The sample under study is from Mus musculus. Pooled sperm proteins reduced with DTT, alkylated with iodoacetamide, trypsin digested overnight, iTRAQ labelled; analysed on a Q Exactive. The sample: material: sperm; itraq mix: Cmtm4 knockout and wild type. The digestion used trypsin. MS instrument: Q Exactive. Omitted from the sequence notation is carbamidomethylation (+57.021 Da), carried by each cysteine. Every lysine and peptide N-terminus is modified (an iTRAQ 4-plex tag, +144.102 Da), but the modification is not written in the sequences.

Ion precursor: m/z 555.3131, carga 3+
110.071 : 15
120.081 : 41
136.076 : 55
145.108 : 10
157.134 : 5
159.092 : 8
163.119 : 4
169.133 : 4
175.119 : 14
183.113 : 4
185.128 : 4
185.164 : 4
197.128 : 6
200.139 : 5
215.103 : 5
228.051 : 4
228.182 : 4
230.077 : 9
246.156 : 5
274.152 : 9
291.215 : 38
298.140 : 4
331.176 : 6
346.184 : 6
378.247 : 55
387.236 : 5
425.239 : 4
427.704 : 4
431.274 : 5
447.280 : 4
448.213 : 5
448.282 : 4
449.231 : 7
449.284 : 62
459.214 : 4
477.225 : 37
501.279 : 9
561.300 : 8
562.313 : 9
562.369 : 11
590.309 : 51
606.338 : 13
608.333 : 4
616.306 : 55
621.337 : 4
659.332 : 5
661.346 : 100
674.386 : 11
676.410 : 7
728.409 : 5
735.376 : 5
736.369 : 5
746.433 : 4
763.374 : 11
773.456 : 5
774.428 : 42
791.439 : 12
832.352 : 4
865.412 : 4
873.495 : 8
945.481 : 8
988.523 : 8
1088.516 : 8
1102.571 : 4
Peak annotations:
  661.346 b_5
  449.284 y_3
  378.247 y_2
  590.309 b_4
  774.428 b_6
  291.215 y_1
  477.225 b_3
  791.439 y_6
  562.369 y_4
  145.108 whole tag
  230.077 internal DN
  562.313 a_4
  988.523 b_8
  873.495 b_7
  676.410 y_5
  449.231 a_3
  346.184 b_2
  431.274 y_3-18
  215.103 internal VD
  157.134 internal IA-28
  459.214 b_3-18
  746.433 a_6
  185.128 internal IA
  1102.571 b_9
Leading candidate: NSMIALVDNLASK (confidence 99%)
Modified residues: only the fixed ones
Bonds covered: 11 of 12
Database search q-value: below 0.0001
Source protein: Unconventional myosin-Id (Myo1d, Q5SYD0)
Protein positions: 570-582
Organism: Mus musculus